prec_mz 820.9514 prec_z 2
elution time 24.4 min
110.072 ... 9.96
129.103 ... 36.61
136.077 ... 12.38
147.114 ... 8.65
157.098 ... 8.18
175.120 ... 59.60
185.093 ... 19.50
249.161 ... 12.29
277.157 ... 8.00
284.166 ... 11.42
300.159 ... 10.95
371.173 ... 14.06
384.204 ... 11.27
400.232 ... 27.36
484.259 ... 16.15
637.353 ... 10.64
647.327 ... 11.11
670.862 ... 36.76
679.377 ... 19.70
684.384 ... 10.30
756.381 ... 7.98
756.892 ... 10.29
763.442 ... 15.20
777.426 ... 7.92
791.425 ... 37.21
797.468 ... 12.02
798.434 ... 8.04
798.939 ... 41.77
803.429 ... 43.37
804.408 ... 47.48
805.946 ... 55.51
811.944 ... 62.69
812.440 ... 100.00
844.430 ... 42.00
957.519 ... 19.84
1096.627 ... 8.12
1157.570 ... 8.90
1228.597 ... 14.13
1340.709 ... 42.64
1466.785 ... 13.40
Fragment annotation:
y1	175.120
y8	844.430
y9	957.519
y12^2	679.377
y14^2	777.426
b2	185.093
b3	284.166
b6	684.384
b7	797.468
b10	1096.627
b14	1466.785
y12-NH3	1340.709
y12-NH3^2	670.862
a2	157.098
parent-H2O^2	811.944
parent-NH3^2	812.440
internal PTT	300.159
Top candidate: SPVPFRIPTTGGQQR [high]
PTMs: none
Monoisotopic mass: 1639.8794 Da
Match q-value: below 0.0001
From protein: Nitrate reductase, gamma subunit, putative (DVU_1290, Q72CJ3)
Protein's organism: Nitratidesulfovibrio vulgaris
Observed mass: 1639.888 Da
Residues the ladder does not order: P4-R6, P8-T10, G11-Q14

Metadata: Species in the dataset: Nitratidesulfovibrio vulgaris str. Hildenborough and Methanococcus maripaludis S2. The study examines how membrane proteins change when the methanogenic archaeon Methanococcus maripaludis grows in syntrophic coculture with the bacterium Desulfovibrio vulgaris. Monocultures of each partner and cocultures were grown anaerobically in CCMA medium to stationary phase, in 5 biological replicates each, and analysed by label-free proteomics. Recorded for this sample: material: whole cells; medium: CCMA medium, anaerobic, 37 °C; time: stationary phase. Peptides were generated by digestion with trypsin. Instrument: Orbitrap Exploris 480, HCD.